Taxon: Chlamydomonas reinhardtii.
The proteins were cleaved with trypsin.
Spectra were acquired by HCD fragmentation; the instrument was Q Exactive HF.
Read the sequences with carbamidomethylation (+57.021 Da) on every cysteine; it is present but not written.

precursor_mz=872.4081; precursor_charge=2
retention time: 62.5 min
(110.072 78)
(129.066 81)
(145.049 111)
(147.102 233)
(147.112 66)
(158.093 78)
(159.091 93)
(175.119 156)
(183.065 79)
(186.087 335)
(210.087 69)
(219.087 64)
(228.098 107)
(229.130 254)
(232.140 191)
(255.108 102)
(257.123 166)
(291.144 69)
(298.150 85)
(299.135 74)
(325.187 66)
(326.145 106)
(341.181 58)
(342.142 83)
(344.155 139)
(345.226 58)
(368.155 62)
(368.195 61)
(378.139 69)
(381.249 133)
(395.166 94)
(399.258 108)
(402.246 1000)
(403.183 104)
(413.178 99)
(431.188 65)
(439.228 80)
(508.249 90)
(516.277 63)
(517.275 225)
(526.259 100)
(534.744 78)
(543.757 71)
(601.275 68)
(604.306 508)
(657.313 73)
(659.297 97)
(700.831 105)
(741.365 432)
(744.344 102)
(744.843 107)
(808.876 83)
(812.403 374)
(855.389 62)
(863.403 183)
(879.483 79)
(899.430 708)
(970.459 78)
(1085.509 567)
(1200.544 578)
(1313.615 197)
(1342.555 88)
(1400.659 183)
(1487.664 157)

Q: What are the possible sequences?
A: AGGASSLDWSAHSDGLGR
Est. probability: 99%

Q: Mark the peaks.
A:
  110.072 imm H
  129.066 b2
  158.093 a3
  159.091 imm W
  175.119 y1
  186.087 b3
  229.130 a4
  232.140 y2
  257.123 b4
  326.145 b5-H2O
  344.155 b5
  345.226 y3
  402.246 y4
  403.183 internal SSLD
  413.178 b6-H2O
  431.188 b6
  517.275 y5
  526.259 b7-H2O
  534.744 y10-NH3^2
  604.306 y6
  657.313 y12^2
  659.297 b8
  700.831 y13^2
  741.365 y7
  744.344 y14^2
  744.843 y14^2 13C
  812.403 y8
  863.403 prec-H2O^2
  899.430 y9
  1085.509 y10
  1200.544 y11
  1313.615 y12
  1342.555 b14
  1400.659 y13
  1487.664 y14

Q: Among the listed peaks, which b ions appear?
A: b2, b3, b4, b5, b6, b8 and b14.

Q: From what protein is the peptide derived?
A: Flagellar associated protein (CHLRE_14g614850v5, A0A2K3CXH6), residues 507 to 524.

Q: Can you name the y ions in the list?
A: y1, y2, y3, y4, y5, y6, y7, y8, y9, y10, y11, y12, y13 and y14.

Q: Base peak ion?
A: m/z 402.246 is assigned as y4, that is, the last 4 residues (GLGR), charge 1+.